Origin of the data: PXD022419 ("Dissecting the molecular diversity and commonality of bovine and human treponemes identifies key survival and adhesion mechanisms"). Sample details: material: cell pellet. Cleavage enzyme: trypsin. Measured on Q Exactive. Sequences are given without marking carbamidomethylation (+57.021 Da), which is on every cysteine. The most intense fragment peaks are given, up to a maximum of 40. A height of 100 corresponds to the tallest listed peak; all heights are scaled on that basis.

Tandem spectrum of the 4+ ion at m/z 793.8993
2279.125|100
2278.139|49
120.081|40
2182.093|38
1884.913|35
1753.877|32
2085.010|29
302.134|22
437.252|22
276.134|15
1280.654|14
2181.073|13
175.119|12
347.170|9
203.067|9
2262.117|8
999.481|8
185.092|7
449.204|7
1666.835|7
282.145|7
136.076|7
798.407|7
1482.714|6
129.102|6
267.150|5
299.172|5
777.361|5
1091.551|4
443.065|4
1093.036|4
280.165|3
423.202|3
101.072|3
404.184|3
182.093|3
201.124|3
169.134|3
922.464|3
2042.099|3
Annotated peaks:
175.12 → y(1)
437.25 → y(3)
1280.65 → y(10)
1482.71 → y(12)
798.41 → y(13)++
1666.84 → y(14)
1753.88 → y(15)
1884.91 → y(16)
2085.01 → y(18)
2182.09 → y(19)
1091.55 → y(19)++
2279.13 → y(20)
203.07 → b(2)
302.13 → b(3)
449.20 → b(4)
2262.12 → y(20)-NH3
777.36 → b(7)-H2O
185.09 → int(PS)
201.12 → int(SI)
276.13 → int(FQ)
282.15 → int(PPS)
299.17 → int(QAV)
347.17 → int(FQA)
423.20 → int(FFQ)
101.07 → immonium Q
120.08 → immonium F
136.08 → immonium Y
Peptide matches: {"SDVFFQAVPPSIMSALSDTDRDKLDVYR": "almost certain, 99%"}
Theoretical neutral mass: 3171.5547 Da
Error: +4.2 ppm
Cleavages seen: 14 of 27
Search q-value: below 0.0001
Measured neutral mass: 3171.568 Da